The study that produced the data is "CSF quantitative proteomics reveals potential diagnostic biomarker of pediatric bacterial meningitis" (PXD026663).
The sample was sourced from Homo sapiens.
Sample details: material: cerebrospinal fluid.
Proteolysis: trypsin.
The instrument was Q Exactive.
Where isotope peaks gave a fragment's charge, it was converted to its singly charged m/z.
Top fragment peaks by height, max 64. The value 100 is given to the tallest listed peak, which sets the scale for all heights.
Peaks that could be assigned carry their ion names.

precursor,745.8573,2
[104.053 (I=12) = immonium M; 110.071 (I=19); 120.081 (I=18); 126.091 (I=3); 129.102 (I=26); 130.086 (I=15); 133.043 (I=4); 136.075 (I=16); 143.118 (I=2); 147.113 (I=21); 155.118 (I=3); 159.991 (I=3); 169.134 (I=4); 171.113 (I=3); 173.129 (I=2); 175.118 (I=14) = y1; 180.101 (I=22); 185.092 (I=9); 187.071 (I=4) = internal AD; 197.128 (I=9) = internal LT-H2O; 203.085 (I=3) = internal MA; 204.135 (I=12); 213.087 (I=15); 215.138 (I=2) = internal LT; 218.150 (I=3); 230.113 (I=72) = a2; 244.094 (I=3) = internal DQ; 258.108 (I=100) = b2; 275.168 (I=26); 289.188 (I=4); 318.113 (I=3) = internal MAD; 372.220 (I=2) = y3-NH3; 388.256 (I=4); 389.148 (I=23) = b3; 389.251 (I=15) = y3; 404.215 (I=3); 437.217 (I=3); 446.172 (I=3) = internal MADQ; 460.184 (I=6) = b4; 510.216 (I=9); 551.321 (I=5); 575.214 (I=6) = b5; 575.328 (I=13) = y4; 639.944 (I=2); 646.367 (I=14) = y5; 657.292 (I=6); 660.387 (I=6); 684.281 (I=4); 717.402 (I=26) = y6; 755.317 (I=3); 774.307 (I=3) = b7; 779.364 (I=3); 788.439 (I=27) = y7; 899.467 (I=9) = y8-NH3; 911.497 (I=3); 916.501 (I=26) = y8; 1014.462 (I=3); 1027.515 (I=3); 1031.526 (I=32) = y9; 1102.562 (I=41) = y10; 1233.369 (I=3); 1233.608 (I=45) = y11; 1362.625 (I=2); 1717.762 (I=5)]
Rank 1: (cam)-AEMADQAAAWLTR
Chance of being right: 65%
Alternatives: AE(cam)MADQAAAWLTR [5%]
The doubt is over which residue is modified.
Precursor neutral mass: 1489.700 Da